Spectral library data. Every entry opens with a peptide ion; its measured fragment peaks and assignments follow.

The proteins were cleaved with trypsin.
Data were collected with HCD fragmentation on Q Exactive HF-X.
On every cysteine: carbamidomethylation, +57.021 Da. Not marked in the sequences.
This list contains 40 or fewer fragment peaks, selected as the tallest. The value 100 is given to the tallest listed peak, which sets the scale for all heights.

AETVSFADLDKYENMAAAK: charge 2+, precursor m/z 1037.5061
<pre>
1673.805;26 "y15"
1586.770;18 "y14"
1439.702;34 "y13"
1368.663;26 "y12"
1253.632;17 "y11"
1140.554;24 "y10"
1029.003;22 "precursor-NH3(2+)"
1028.500;15 "precursor-H2O(2+)"
1025.521;23 "y9"
937.467;22 "y17(2+)"
897.425;22 "y8"
887.445;16 "y16(2+) M+1"
886.942;13 "y16(2+)"
837.407;27 "y15(2+)"
793.891;15 "y14(2+)"
734.362;14 "y7"
617.302;11 "b6-H2O"
605.315;16 "y6"
599.290;16
570.129;10
568.132;100
500.222;13
491.272;9 "y5"
488.244;14 "b5"
470.232;15 "b5-H2O"
401.209;12 "b4"
383.198;32 "b4-H2O"
360.229;27 "y4"
355.203;12
302.139;62 "b3"
289.191;40 "y3"
284.128;40 "b3-H2O"
218.153;45 "y2"
201.125;10 "y2-NH3"
201.090;31 "b2"
173.131;9
147.115;25 "y1"
130.088;10 "y1-NH3"
129.104;25 "y1-H2O"
115.330;11
</pre>
Certainty: 99%

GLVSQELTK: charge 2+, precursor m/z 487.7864
<pre>
959.470;10
862.455;15
804.458;52 "y7"
798.455;11
705.388;93 "y6"
673.817;10
672.355;20
654.312;17
618.354;13 "y5"
575.305;15
548.770;16
490.294;10 "y4"
402.196;13
389.220;17
388.171;10
361.249;10 "y3"
359.245;10
345.144;10 "int. SQE"
336.681;16
301.134;10
260.200;17
258.147;10
248.164;15 "y2"
244.168;12
229.120;14
219.152;19
215.142;20 "int. LT"
203.124;11
201.126;16
187.147;46 "int. LT-CO"
173.131;10
171.115;45 "b2"
147.115;33 "y1"
143.120;100 "a2"
136.078;10
130.088;18 "y1-NH3"
129.104;44 "y1-H2O"
120.083;34
110.073;29
101.073;13 "imm Q"
</pre>
Certainty: 99%

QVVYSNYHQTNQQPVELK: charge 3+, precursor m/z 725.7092
<pre>
1184.641;14 "y10"
1109.574;28
1090.529;33
1056.586;17 "y9"
974.495;60 "y16(2+)"
961.482;18
924.960;45 "y15(2+)"
897.411;28
896.413;24
843.427;44 "y14(2+)"
786.877;20 "b13-H2O(2+)"
720.039;74 "precursor-NH3(3+)"
719.707;48 "precursor-H2O(3+)"
717.869;27
714.032;16
696.393;15
693.851;18
661.357;20 "y11(2+)"
585.369;59 "y5"
389.245;17 "y3"
385.094;100
361.157;27
341.184;13
326.175;14 "int. PVE"
310.180;19 "b3-NH3"
300.943;15
262.089;30
260.201;31 "y2"
244.169;17
228.137;37 "b2"
213.163;25
210.126;29 "b2-H2O"
200.142;68 "a2"
185.167;34
183.115;41
182.132;27
147.115;30 "y1"
136.078;66 "imm Y"
129.104;29 "y1-H2O"
110.073;18 "imm H"
</pre>
Certainty: 99%

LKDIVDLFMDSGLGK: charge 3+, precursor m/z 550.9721
<pre>
944.556;7 "b8"
854.421;23 "y8"
797.487;27 "b7"
707.349;69 "y7"
684.400;28 "b6"
666.386;6 "b6-H2O"
585.330;5
576.307;62 "y6"
571.313;6
569.371;6 "b5"
558.290;4 "y6-H2O"
556.305;4
532.337;4
493.255;5
470.303;7 "b4"
461.278;30 "y5"
443.219;5 "int. DIVD"
427.711;4 "y8(2+)"
419.121;4
374.244;10 "y4"
357.216;9 "b3"
354.179;5 "y7(2+)"
328.191;7 "int. DIV"
317.222;5 "y3"
300.928;10
251.125;11
242.189;7 "b2"
229.122;8 "int. DI"
218.214;5
216.923;4
204.137;22 "y2"
203.121;8
201.126;12 "int. DI-CO"
200.203;12
186.127;5 "y2-H2O"
147.115;4 "y1"
129.104;24 "y1-H2O"
120.083;100 "imm F"
104.055;19 "imm M"
103.056;4
</pre>
Certainty: 99%

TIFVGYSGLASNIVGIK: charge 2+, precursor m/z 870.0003
<pre>
1377.792;6 "y14"
1278.721;26 "y13"
1221.688;8 "y12"
1127.675;3
1058.631;20 "y11"
971.599;15 "y10"
801.493;13 "y8"
730.457;8 "y7"
684.385;4
611.342;4
500.294;3 "b5-H2O"
416.296;5 "y4"
408.232;4
375.208;3
362.212;25 "b3"
350.177;5
317.225;6 "y3"
315.232;100
304.171;5 "int. FVG"
300.933;7
291.174;27
287.153;4
247.147;6
243.128;4
219.152;9
215.142;26 "b2"
187.147;20 "a2"
177.115;13
160.078;4
155.072;7
147.115;5 "y1"
136.078;3 "imm Y"
134.100;8
133.088;38
131.072;4
130.088;4 "y1-NH3"
126.130;29
120.083;12 "imm F"
117.072;5
111.046;5
</pre>
Certainty: 99%